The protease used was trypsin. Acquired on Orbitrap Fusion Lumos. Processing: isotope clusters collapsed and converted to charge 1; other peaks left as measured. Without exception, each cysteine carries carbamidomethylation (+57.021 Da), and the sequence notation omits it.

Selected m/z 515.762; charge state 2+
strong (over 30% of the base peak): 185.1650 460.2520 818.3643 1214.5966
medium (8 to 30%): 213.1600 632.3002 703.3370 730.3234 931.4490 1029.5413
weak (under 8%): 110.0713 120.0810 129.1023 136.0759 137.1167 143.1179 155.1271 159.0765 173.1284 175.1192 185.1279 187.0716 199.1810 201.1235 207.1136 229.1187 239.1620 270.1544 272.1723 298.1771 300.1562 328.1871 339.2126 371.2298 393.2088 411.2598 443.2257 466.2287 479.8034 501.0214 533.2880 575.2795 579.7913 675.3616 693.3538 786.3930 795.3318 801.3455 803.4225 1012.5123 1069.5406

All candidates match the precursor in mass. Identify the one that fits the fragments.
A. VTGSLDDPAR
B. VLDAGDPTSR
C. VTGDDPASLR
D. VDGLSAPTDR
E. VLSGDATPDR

B

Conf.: 99%
Assigned peaks:
175.1192 → y1
460.2520 → y4
575.2795 → y5
632.3002 → y6
703.3370 → y7
818.3643 → y8
931.4490 → y9
466.2287 → y9++
213.1600 → b2
328.1871 → b3
443.2257 → y4-NH3
801.3455 → y8-NH3
185.1650 → a2
159.0765 → internal DA-CO
187.0716 → internal DA
201.1235 → internal LD-CO
229.1187 → internal LD
300.1562 → internal LDA